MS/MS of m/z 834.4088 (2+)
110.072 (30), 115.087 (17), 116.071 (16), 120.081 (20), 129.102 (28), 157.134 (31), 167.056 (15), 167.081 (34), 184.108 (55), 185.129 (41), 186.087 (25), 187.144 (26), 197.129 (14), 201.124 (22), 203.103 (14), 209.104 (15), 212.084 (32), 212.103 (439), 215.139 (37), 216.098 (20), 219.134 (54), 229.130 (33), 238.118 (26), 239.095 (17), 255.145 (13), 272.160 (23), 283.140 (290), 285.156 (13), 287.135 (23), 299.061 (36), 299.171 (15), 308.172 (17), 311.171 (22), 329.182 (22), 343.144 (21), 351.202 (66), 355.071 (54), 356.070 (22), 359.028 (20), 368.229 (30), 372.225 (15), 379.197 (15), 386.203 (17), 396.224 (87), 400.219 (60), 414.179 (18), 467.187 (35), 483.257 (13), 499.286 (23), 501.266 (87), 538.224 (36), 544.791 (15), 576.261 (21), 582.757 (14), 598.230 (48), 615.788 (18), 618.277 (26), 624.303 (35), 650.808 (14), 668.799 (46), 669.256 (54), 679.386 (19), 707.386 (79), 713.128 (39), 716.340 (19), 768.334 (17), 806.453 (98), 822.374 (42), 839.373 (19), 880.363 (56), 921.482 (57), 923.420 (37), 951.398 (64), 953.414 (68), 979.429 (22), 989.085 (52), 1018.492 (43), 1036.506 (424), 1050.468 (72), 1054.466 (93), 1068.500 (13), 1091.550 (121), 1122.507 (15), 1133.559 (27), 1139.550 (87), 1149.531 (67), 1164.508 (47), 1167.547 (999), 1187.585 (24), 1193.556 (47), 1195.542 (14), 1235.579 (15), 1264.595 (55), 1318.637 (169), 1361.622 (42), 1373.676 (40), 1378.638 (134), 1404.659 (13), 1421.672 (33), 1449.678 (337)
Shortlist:
  LTNAVAHVDDMPNALS | 0.99
Modified residues: none; Precursor error: +2.7 ppm; Matched intensity: 67%; Bond coverage: 12 of 15; Protein: Hemoglobin subunit alpha (HBA1, P69905); Neutral mass: 1666.803 Da
Assigned peaks: 110.072 = imm(H) | 157.134 = int. AL-28 | 184.108 = int. PN-28 | 185.129 = int. AL | 186.087 = int. NA | 187.144 = a2 | 197.129 = b2-18 | 201.124 = y2-18 | 209.104 = int. AH | 212.103 = int. PN | 215.139 = b2 | 216.098 = int. TN | 219.134 = y2 | 272.160 = y3-18 | 283.140 = int. PNA | 285.156 = int. NAV | 287.135 = int. TNA | 299.171 = int. NAL | 308.172 = int. VAH | 311.171 = b3-18 | 329.182 = b3 | 343.144 = int. MPN | 372.225 = a4 | 386.203 = y4-18 | 396.224 = int. PNAL | 400.219 = b4 | 414.179 = int. MPNA | 467.187 = int. HVDD | 483.257 = y5-18 | 499.286 = b5 | 501.266 = y5 | 576.261 = y11-18^2 | 679.386 = a7 | 707.386 = b7 | 716.340 = b14-18^2 | 806.453 = b8 | 921.482 = b9 | 1018.492 = b10-18 | 1036.506 = b10 | 1139.550 = a11 | 1149.531 = b11-18 | 1167.547 = b11 | 1264.595 = b12 | 1361.622 = b13-17 | 1378.638 = b13 | 1449.678 = b14

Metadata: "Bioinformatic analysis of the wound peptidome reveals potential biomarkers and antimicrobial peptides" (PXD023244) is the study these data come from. Material from Homo sapiens was analysed. Sample conditions: material: wound fluid; method: Q Exactive HF-X, label free, data-dependent acquisition. Digestion enzyme: none used.